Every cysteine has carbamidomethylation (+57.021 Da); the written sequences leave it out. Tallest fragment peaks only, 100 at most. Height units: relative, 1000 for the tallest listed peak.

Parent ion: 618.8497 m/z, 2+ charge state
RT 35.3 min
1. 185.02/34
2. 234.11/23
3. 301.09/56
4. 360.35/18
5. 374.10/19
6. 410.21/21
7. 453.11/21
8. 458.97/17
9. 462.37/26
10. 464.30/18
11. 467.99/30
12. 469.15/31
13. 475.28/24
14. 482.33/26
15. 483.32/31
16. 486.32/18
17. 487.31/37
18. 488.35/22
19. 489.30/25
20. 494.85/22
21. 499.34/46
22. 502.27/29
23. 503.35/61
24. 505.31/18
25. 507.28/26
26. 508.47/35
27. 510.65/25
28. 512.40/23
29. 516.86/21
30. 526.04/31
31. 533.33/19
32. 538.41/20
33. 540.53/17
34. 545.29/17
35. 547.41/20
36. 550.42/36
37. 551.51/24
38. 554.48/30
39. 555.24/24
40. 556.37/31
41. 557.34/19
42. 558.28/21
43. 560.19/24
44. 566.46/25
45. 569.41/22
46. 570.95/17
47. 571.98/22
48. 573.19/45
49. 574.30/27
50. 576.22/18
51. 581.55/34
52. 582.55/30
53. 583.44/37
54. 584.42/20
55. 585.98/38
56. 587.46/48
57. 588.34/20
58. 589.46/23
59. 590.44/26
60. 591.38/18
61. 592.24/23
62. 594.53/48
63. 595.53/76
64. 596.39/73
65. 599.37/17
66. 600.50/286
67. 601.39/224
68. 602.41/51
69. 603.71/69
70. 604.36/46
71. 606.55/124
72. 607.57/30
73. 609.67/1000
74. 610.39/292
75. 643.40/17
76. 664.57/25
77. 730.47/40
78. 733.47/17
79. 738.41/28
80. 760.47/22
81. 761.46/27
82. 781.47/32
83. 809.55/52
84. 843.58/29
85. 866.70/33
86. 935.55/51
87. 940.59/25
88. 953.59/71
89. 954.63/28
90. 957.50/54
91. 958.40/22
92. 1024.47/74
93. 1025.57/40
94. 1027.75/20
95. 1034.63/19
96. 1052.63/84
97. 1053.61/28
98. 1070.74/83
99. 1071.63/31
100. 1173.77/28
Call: R[Label:13C(6)15N(4)]LNLSSGAGSVR[Label:13C(6)15N(4)] - uncertain, 50% or R[Label:13C(6)15N(4)]LNISSGAGSVR[Label:13C(6)15N(4)] - uncertain, 50%
The sequence fits with Ile and with Leu.
Neutral mass: 1235.685 Da
What each peak is for the first candidate: 482.33 y5-NH3+, 489.30 b4-H2O+, 499.34 y5+, 538.41 y6-H2O+, 556.37 y6+, 566.46 a5+, 594.53 b5+, 609.67 parent-H2O++, 730.47 y8+, 738.41 b7+, 809.55 b8+, 843.58 y9+, 866.70 b9+, 935.55 b10-H2O+, 940.59 y10-NH3+, 953.59 b10+, 954.63 b10+ 13C, 957.50 y10+, 958.40 y10+ 13C, 1034.63 b11-H2O+, 1052.63 b11+, 1070.74 y11+, 1071.63 y11+ 13C

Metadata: Biological source: Staphylococcus aureus subsp. aureus str. Newman. Proteolysis was carried out with trypsin. Method used for fragmentation: CID. Fragment masses are of low resolution, good to about 0.5 m/z.